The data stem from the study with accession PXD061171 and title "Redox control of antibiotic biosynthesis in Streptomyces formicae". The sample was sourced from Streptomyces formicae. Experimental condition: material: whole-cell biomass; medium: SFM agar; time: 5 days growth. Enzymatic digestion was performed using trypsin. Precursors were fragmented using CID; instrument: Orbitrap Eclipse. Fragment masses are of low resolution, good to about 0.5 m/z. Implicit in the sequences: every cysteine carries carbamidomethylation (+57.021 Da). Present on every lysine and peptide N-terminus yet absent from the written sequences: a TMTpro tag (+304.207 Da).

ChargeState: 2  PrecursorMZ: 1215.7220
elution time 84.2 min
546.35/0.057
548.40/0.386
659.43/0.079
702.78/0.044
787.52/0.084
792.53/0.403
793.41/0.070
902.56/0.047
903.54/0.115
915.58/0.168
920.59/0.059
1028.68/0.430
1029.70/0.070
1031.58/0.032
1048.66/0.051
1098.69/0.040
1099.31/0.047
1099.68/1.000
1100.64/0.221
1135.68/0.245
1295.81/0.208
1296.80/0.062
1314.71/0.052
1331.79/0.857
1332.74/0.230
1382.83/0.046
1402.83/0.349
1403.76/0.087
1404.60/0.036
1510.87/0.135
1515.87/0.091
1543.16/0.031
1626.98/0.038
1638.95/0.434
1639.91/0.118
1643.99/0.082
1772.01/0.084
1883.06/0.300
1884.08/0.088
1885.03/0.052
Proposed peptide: LQIQQLAPVSQQPFPK (0.99)
PTMs: only the fixed ones
Molecular formula: C100[13C]14H186N24[15N]4O29
Theoretical neutral mass: 2429.4292 Da
Bonds covered: 11 of 15
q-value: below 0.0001
Organism: Streptomyces formicae
Measured neutral mass: 2429.429 Da
Stretches of unproven order: L1-Q2, P8-V9, P13-F14, P15-K16
Explained peaks:
b2+	546.35
y2+	548.40
b3+	659.43
b4+	787.52
y4+	792.53
y4+ iso1	793.41
y5-H2O+	902.56
y5-NH3+	903.54
b5+	915.58
y5+	920.59
b6+	1028.68
b6+ iso1	1029.70
y6-NH3+	1031.58
y6+	1048.66
b7+	1099.68
b7+ iso1	1100.64
y7+	1135.68
b9+	1295.81
b9+ iso1	1296.80
y9-NH3+	1314.71
y9+	1331.79
y9+ iso1	1332.74
b10+	1382.83
y10+	1402.83
y10+ iso1	1403.76
b11+	1510.87
y11+	1515.87
y12-NH3+	1626.98
b12+	1638.95
b12+ iso1	1639.91
y12+	1643.99
y13+	1772.01
b14+	1883.06
b14+ iso1	1884.08